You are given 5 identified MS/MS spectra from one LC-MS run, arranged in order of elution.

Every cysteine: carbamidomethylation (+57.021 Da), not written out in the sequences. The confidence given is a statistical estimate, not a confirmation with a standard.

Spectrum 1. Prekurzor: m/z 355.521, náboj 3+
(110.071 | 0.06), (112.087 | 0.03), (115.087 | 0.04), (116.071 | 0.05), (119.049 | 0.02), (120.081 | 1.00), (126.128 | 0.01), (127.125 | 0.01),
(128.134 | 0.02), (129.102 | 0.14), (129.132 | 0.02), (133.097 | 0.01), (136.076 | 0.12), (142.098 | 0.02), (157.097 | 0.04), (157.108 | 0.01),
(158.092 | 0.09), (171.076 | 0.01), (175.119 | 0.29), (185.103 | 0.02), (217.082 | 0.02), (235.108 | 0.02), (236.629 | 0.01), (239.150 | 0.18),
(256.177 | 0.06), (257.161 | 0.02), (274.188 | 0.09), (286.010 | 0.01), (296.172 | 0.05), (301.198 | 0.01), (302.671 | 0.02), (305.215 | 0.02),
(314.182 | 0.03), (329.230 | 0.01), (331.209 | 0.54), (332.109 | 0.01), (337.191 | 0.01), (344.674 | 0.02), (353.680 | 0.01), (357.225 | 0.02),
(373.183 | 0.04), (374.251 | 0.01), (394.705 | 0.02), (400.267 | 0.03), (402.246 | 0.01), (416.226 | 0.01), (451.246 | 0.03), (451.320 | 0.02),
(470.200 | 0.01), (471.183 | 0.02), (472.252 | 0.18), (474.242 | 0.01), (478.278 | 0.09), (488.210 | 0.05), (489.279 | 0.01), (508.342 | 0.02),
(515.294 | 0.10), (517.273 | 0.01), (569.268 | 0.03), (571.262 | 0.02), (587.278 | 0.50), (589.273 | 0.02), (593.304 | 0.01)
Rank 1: VRTDDFGVR
Confidence: 99%
Modified residues: none
Matched intensity: 79%
Organism: Mus musculus
Neutral mass: 1063.541 Da
Ion assignments:
(110.071 | 0.06) <?>, (112.087 | 0.03) <imm. R-NH3>, (115.087 | 0.04) <?>, (116.071 | 0.05) <?>, (119.049 | 0.02) <?>, (120.081 | 1.00) <b2-NH3²⁺>, (126.128 | 0.01) <?>, (127.125 | 0.01) <?>,
(128.134 | 0.02) <?>, (129.102 | 0.14) <internal GV-CO>, (129.132 | 0.02) <?>, (133.097 | 0.01) <?>, (136.076 | 0.12) <?>, (142.098 | 0.02) <?>, (157.097 | 0.04) <internal GV>, (157.108 | 0.01) <y1-H2O>,
(158.092 | 0.09) <y1-NH3>, (171.076 | 0.01) <?>, (175.119 | 0.29) <y1>, (185.103 | 0.02) <?>, (217.082 | 0.02) <internal TD>, (235.108 | 0.02) <?>, (236.629 | 0.01) <b4²⁺>, (239.150 | 0.18) <b2-NH3>,
(256.177 | 0.06) <b2>, (257.161 | 0.02) <y2-NH3>, (274.188 | 0.09) <y2>, (286.010 | 0.01) <?>, (296.172 | 0.05) <?>, (301.198 | 0.01) <?>, (302.671 | 0.02) <?>, (305.215 | 0.02) <?>,
(314.182 | 0.03) <y3-NH3>, (329.230 | 0.01) <a3>, (331.209 | 0.54) <y3>, (332.109 | 0.01) <internal TDD>, (337.191 | 0.01) <?>, (344.674 | 0.02) <?>, (353.680 | 0.01) <?>, (357.225 | 0.02) <b3>,
(373.183 | 0.04) <internal RTD>, (374.251 | 0.01) <?>, (394.705 | 0.02) <?>, (400.267 | 0.03) <?>, (402.246 | 0.01) <?>, (416.226 | 0.01) <?>, (451.246 | 0.03) <?>, (451.320 | 0.02) <?>,
(470.200 | 0.01) <?>, (471.183 | 0.02) <?>, (472.252 | 0.18) <b4>, (474.242 | 0.01) <y8-H2O²⁺>, (478.278 | 0.09) <y4>, (488.210 | 0.05) <internal RTDD>, (489.279 | 0.01) <?>, (508.342 | 0.02) <?>,
(515.294 | 0.10) <?>, (517.273 | 0.01) <?>, (569.268 | 0.03) <b5-H2O>, (571.262 | 0.02) <?>, (587.278 | 0.50) <b5>, (589.273 | 0.02) <?>, (593.304 | 0.01) <y5>

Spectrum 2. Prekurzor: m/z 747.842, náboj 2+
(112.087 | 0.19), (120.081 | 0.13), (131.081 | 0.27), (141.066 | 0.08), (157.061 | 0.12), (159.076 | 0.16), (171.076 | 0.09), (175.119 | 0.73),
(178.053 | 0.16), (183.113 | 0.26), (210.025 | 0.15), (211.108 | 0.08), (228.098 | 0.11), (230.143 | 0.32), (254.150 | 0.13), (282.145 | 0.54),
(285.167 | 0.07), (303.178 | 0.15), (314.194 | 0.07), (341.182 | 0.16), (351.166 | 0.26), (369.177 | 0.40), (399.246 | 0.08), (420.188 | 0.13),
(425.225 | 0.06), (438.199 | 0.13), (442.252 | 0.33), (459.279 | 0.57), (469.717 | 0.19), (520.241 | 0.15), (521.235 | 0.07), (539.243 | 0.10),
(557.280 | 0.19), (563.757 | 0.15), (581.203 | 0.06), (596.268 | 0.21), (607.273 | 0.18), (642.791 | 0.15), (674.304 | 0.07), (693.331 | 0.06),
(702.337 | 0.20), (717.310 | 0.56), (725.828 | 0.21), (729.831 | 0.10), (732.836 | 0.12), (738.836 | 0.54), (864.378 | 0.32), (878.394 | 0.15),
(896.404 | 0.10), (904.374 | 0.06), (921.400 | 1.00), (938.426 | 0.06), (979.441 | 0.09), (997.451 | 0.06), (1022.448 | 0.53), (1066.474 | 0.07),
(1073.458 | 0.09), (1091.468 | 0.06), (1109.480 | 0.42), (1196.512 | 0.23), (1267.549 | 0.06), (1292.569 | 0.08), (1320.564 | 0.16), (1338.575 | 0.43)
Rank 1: (pyro)-QVASSTGFCDQRR
Confidence: 99%
Modified residues: cyclisation to pyroglutamate on the N-terminus
Matched intensity: 75%
Organism: Mus musculus
Neutral mass: 1493.669 Da
Ion assignments:
(112.087 | 0.19) <imm. R-NH3>, (120.081 | 0.13) <imm. F>, (131.081 | 0.27) <internal AS-CO>, (141.066 | 0.08) <internal AS-H2O>, (157.061 | 0.12) <?>, (159.076 | 0.16) <internal AS>, (171.076 | 0.09) <?>, (175.119 | 0.73) <y1>,
(178.053 | 0.16) <?>, (183.113 | 0.26) <a2>, (210.025 | 0.15) <?>, (211.108 | 0.08) <b2>, (228.098 | 0.11) <?>, (230.143 | 0.32) <?>, (254.150 | 0.13) <a3>, (282.145 | 0.54) <b3>,
(285.167 | 0.07) <internal QR>, (303.178 | 0.15) <?>, (314.194 | 0.07) <y2-NH3>, (341.182 | 0.16) <a4>, (351.166 | 0.26) <b4-H2O>, (369.177 | 0.40) <b4>, (399.246 | 0.08) <?>, (420.188 | 0.13) <?>,
(425.225 | 0.06) <?>, (438.199 | 0.13) <b5-H2O>, (442.252 | 0.33) <y3-NH3>, (459.279 | 0.57) <y3>, (469.717 | 0.19) <y7²⁺>, (520.241 | 0.15) <y8²⁺>, (521.235 | 0.07) <?>, (539.243 | 0.10) <b6-H2O>,
(557.280 | 0.19) <y4-NH3>, (563.757 | 0.15) <y9²⁺>, (581.203 | 0.06) <?>, (596.268 | 0.21) <b7-H2O>, (607.273 | 0.18) <y10²⁺>, (642.791 | 0.15) <y11²⁺>, (674.304 | 0.07) <?>, (693.331 | 0.06) <?>,
(702.337 | 0.20) <?>, (717.310 | 0.56) <y5-NH3>, (725.828 | 0.21) <?>, (729.831 | 0.10) <?>, (732.836 | 0.12) <?>, (738.836 | 0.54) <precursor-H2O²⁺>, (864.378 | 0.32) <y6-NH3>, (878.394 | 0.15) <?>,
(896.404 | 0.10) <?>, (904.374 | 0.06) <?>, (921.400 | 1.00) <y7-NH3>, (938.426 | 0.06) <y7>, (979.441 | 0.09) <?>, (997.451 | 0.06) <?>, (1022.448 | 0.53) <y8-NH3>, (1066.474 | 0.07) <?>,
(1073.458 | 0.09) <?>, (1091.468 | 0.06) <?>, (1109.480 | 0.42) <y9-NH3>, (1196.512 | 0.23) <y10-NH3>, (1267.549 | 0.06) <y11-NH3>, (1292.569 | 0.08) <a12>, (1320.564 | 0.16) <b12>, (1338.575 | 0.43) <?>

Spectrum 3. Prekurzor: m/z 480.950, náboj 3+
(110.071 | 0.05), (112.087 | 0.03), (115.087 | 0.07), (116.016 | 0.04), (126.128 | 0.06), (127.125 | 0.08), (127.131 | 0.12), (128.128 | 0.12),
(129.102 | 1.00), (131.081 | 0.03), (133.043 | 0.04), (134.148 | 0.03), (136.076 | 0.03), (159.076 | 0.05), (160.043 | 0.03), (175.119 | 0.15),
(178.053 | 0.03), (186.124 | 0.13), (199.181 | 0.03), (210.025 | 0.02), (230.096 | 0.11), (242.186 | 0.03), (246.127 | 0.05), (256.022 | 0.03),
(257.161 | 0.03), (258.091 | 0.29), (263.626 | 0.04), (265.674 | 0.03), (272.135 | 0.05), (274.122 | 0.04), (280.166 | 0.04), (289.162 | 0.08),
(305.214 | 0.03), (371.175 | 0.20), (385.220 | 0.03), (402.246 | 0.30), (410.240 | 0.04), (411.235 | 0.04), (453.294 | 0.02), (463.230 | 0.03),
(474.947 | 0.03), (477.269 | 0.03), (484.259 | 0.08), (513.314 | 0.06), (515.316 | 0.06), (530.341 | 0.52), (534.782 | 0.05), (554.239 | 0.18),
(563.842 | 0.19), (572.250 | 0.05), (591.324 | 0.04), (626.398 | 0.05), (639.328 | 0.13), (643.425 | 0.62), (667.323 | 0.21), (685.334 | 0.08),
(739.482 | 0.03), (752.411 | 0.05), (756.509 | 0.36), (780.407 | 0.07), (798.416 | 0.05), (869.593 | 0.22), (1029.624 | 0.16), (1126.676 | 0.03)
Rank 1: EGKPCIIIKLNR
Confidence: 99%
Modified residues: only the fixed ones
Matched intensity: 67%
Organism: Mus musculus
Neutral mass: 1439.828 Da
Ion assignments:
(110.071 | 0.05) <?>, (112.087 | 0.03) <imm. R-NH3>, (115.087 | 0.07) <?>, (116.016 | 0.04) <?>, (126.128 | 0.06) <?>, (127.125 | 0.08) <?>, (127.131 | 0.12) <?>, (128.128 | 0.12) <?>,
(129.102 | 1.00) <?>, (131.081 | 0.03) <?>, (133.043 | 0.04) <imm. C(cam)>, (134.148 | 0.03) <?>, (136.076 | 0.03) <?>, (159.076 | 0.05) <a2>, (160.043 | 0.03) <?>, (175.119 | 0.15) <y1>,
(178.053 | 0.03) <?>, (186.124 | 0.13) <internal GK>, (199.181 | 0.03) <?>, (210.025 | 0.02) <?>, (230.096 | 0.11) <internal PC-CO>, (242.186 | 0.03) <internal IK>, (246.127 | 0.05) <internal CI-CO>, (256.022 | 0.03) <?>,
(257.161 | 0.03) <y4-NH3²⁺>, (258.091 | 0.29) <internal PC>, (263.626 | 0.04) <?>, (265.674 | 0.03) <y4²⁺>, (272.135 | 0.05) <y2-NH3>, (274.122 | 0.04) <internal CI>, (280.166 | 0.04) <?>, (289.162 | 0.08) <y2>,
(305.214 | 0.03) <?>, (371.175 | 0.20) <internal PCI>, (385.220 | 0.03) <y3-NH3>, (402.246 | 0.30) <y3>, (410.240 | 0.04) <?>, (411.235 | 0.04) <?>, (453.294 | 0.02) <?>, (463.230 | 0.03) <?>,
(474.947 | 0.03) <precursor-H2O³⁺>, (477.269 | 0.03) <?>, (484.259 | 0.08) <internal PCII>, (513.314 | 0.06) <y4-NH3>, (515.316 | 0.06) <y8²⁺>, (530.341 | 0.52) <y4>, (534.782 | 0.05) <?>, (554.239 | 0.18) <b5-H2O>,
(563.842 | 0.19) <y9²⁺>, (572.250 | 0.05) <b5>, (591.324 | 0.04) <?>, (626.398 | 0.05) <y5-NH3>, (639.328 | 0.13) <?>, (643.425 | 0.62) <y5>, (667.323 | 0.21) <b6-H2O>, (685.334 | 0.08) <b6>,
(739.482 | 0.03) <y6-NH3>, (752.411 | 0.05) <?>, (756.509 | 0.36) <y6>, (780.407 | 0.07) <b7-H2O>, (798.416 | 0.05) <b7>, (869.593 | 0.22) <y7>, (1029.624 | 0.16) <y8>, (1126.676 | 0.03) <y9>

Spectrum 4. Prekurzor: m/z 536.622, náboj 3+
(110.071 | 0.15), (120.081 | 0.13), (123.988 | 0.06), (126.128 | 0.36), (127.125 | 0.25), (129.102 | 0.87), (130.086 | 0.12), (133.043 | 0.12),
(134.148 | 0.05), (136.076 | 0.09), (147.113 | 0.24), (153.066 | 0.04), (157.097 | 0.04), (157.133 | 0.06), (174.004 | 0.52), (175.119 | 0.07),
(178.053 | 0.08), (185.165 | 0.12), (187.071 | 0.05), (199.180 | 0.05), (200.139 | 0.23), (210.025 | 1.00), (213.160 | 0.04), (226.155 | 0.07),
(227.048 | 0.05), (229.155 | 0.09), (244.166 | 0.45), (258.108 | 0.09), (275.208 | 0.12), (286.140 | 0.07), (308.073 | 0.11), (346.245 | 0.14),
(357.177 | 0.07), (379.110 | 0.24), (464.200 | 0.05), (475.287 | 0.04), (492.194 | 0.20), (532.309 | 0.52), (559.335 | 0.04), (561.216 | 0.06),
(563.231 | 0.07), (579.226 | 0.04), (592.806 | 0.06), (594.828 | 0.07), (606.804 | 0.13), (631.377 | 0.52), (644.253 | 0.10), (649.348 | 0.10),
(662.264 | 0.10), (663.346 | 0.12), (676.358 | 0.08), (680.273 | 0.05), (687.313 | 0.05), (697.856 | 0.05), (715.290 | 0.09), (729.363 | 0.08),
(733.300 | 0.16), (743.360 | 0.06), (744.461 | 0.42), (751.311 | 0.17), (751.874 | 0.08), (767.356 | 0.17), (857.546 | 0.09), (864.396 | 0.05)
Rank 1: CM(ox)ALSTAILVGEAKK
Confidence: 99%
Modified residues: oxidation on M2
Matched intensity: 47%
Organism: Mus musculus
Neutral mass: 1606.844 Da
Ion assignments:
(110.071 | 0.15) <?>, (120.081 | 0.13) <?>, (123.988 | 0.06) <?>, (126.128 | 0.36) <?>, (127.125 | 0.25) <?>, (129.102 | 0.87) <y1-H2O>, (130.086 | 0.12) <y1-NH3>, (133.043 | 0.12) <a1>,
(134.148 | 0.05) <?>, (136.076 | 0.09) <?>, (147.113 | 0.24) <y1>, (153.066 | 0.04) <?>, (157.097 | 0.04) <?>, (157.133 | 0.06) <?>, (174.004 | 0.52) <?>, (175.119 | 0.07) <?>,
(178.053 | 0.08) <?>, (185.165 | 0.12) <?>, (187.071 | 0.05) <?>, (199.180 | 0.05) <?>, (200.139 | 0.23) <?>, (210.025 | 1.00) <?>, (213.160 | 0.04) <?>, (226.155 | 0.07) <?>,
(227.048 | 0.05) <?>, (229.155 | 0.09) <?>, (244.166 | 0.45) <?>, (258.108 | 0.09) <internal GEA>, (275.208 | 0.12) <y2>, (286.140 | 0.07) <internal VGE>, (308.073 | 0.11) <b2>, (346.245 | 0.14) <y3>,
(357.177 | 0.07) <internal VGEA>, (379.110 | 0.24) <b3>, (464.200 | 0.05) <a4>, (475.287 | 0.04) <y4>, (492.194 | 0.20) <b4>, (532.309 | 0.52) <y5>, (559.335 | 0.04) <?>, (561.216 | 0.06) <b5-H2O>,
(563.231 | 0.07) <?>, (579.226 | 0.04) <b5>, (592.806 | 0.06) <?>, (594.828 | 0.07) <?>, (606.804 | 0.13) <?>, (631.377 | 0.52) <y6>, (644.253 | 0.10) <?>, (649.348 | 0.10) <?>,
(662.264 | 0.10) <b6-H2O>, (663.346 | 0.12) <?>, (676.358 | 0.08) <?>, (680.273 | 0.05) <b6>, (687.313 | 0.05) <b7-CH4SO>, (697.856 | 0.05) <?>, (715.290 | 0.09) <?>, (729.363 | 0.08) <?>,
(733.300 | 0.16) <b7-H2O>, (743.360 | 0.06) <?>, (744.461 | 0.42) <y7>, (751.311 | 0.17) <b7>, (751.874 | 0.08) <?>, (767.356 | 0.17) <?>, (857.546 | 0.09) <y8>, (864.396 | 0.05) <b8>

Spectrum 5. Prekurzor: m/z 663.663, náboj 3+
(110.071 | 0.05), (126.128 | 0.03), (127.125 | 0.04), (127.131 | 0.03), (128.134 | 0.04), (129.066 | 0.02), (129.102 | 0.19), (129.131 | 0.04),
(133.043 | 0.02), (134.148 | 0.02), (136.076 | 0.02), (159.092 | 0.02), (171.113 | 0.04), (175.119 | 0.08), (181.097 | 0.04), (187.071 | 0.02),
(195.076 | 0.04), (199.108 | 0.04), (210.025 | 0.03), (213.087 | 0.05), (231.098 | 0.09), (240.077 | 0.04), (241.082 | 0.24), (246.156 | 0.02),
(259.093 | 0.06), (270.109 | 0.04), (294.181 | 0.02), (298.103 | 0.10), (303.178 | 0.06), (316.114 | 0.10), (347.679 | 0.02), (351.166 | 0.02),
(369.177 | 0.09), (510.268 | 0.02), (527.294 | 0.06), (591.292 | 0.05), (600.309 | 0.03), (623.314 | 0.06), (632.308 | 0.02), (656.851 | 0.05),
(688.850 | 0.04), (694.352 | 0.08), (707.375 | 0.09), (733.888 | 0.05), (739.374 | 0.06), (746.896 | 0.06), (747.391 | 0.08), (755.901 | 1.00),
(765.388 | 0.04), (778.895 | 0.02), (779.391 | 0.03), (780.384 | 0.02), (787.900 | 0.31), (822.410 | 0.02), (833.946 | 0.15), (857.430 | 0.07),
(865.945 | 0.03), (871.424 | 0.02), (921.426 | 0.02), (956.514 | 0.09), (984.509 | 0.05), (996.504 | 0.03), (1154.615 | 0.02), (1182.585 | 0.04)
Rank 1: EEGVPTLWRGCIPTM(ox)AR
Confidence: 99%
Modified residues: oxidation on M15
Matched intensity: 62%
Organism: Mus musculus
Neutral mass: 1987.967 Da
Ion assignments:
(110.071 | 0.05) <?>, (126.128 | 0.03) <?>, (127.125 | 0.04) <?>, (127.131 | 0.03) <?>, (128.134 | 0.04) <?>, (129.066 | 0.02) <?>, (129.102 | 0.19) <?>, (129.131 | 0.04) <?>,
(133.043 | 0.02) <imm. C(cam)>, (134.148 | 0.02) <?>, (136.076 | 0.02) <?>, (159.092 | 0.02) <imm. W>, (171.113 | 0.04) <?>, (175.119 | 0.08) <y1>, (181.097 | 0.04) <?>, (187.071 | 0.02) <?>,
(195.076 | 0.04) <?>, (199.108 | 0.04) <?>, (210.025 | 0.03) <?>, (213.087 | 0.05) <?>, (231.098 | 0.09) <a2>, (240.077 | 0.04) <?>, (241.082 | 0.24) <b2-H2O>, (246.156 | 0.02) <y2>,
(259.093 | 0.06) <b2>, (270.109 | 0.04) <?>, (294.181 | 0.02) <?>, (298.103 | 0.10) <b3-H2O>, (303.178 | 0.06) <?>, (316.114 | 0.10) <b3>, (347.679 | 0.02) <?>, (351.166 | 0.02) <?>,
(369.177 | 0.09) <?>, (510.268 | 0.02) <?>, (527.294 | 0.06) <y5-CH4SO>, (591.292 | 0.05) <y5>, (600.309 | 0.03) <y10-CH4SO²⁺>, (623.314 | 0.06) <?>, (632.308 | 0.02) <y10²⁺>, (656.851 | 0.05) <y11-CH4SO²⁺>,
(688.850 | 0.04) <y11²⁺>, (694.352 | 0.08) <?>, (707.375 | 0.09) <y12-CH4SO²⁺>, (733.888 | 0.05) <?>, (739.374 | 0.06) <y12²⁺>, (746.896 | 0.06) <?>, (747.391 | 0.08) <?>, (755.901 | 1.00) <y13-CH4SO²⁺>,
(765.388 | 0.04) <?>, (778.895 | 0.02) <y13-H2O²⁺>, (779.391 | 0.03) <y13-NH3²⁺>, (780.384 | 0.02) <?>, (787.900 | 0.31) <y13²⁺>, (822.410 | 0.02) <?>, (833.946 | 0.15) <y15-CH4SO²⁺>, (857.430 | 0.07) <y15-NH3²⁺>,
(865.945 | 0.03) <y15²⁺>, (871.424 | 0.02) <?>, (921.426 | 0.02) <y8>, (956.514 | 0.09) <?>, (984.509 | 0.05) <?>, (996.504 | 0.03) <?>, (1154.615 | 0.02) <?>, (1182.585 | 0.04) <?>

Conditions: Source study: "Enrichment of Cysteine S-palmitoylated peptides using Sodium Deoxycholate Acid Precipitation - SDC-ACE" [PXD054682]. The study's record names Acyrthosiphon pisum and Mus musculus. Recorded for this sample: material: tissue membrane protein fraction (pooled TMT mix of six tissues); tmt channels: kidney, heart, brain, liver, brown adipose tissue, white adipose tissue (2 replicates each), tissue mixture; extract: SDC-ACE enriched de-palmitoylated peptides; method: TMTpro labelling, high pH RP fractionation, Orbitrap Exploris 480, HCD; fraction: high pH fraction 02. The proteins had been digested by trypsin. Fragmentation was carried out by HCD.